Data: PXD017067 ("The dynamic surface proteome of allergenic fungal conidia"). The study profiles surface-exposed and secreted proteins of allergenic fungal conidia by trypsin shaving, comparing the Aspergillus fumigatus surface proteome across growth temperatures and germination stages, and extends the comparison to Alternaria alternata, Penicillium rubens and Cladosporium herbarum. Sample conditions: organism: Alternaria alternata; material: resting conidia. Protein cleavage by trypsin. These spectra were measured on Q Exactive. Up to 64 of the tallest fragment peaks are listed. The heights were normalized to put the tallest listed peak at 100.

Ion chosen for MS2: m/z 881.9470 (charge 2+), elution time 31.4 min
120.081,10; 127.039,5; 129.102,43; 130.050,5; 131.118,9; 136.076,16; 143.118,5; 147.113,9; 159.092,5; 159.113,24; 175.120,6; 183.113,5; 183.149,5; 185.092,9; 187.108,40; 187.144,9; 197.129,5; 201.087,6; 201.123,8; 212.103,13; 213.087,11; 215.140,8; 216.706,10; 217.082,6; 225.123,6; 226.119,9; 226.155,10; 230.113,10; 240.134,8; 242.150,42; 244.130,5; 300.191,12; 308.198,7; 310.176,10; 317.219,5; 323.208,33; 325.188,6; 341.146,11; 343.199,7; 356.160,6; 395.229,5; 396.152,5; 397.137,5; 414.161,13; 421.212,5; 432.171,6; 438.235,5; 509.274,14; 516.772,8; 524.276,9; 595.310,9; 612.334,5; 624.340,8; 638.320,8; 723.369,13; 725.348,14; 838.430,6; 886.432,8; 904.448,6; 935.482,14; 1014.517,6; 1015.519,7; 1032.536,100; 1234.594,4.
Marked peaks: 129.102 = y1-H2O+, 136.076 = imm. Y, 147.113 = y1+, 159.113 = a2+, 183.113 = LS-H2O internal, 185.092 = DP-CO internal, 187.108 = b2+, 201.087 = EA internal, 201.123 = LS internal, 212.103 = QT-H2O internal, 213.087 = DP internal, 217.082 = SE internal, 230.113 = QT internal, 242.150 = IQ internal, 300.191 = b3+, 308.198 = PPL internal, 310.176 = y2+, 325.188 = IQT-H2O internal, 343.199 = IQT internal, 395.229 = PPLS internal, 421.212 = y3-NH3+, 432.171 = QTSD internal, 438.235 = y3+, 509.274 = y4+, 516.772 = y9++, 595.310 = PPLSEA internal, 638.320 = y5+, 725.348 = y6+, 838.430 = y7+, 935.482 = y8+, 1014.517 = y9-H2O+, 1015.519 = y9-NH3+, 1032.536 = y9+, 1234.594 = y11+
Candidates, best first:
#1 SVIQTSDPPLSEAQYK	almost certain, 99%
Modified residues: none
Share of listed intensity explained: 67%
Bond coverage: 12 of 15
Observed mass: 1761.879 Da
Specificity: one end was not made by the enzyme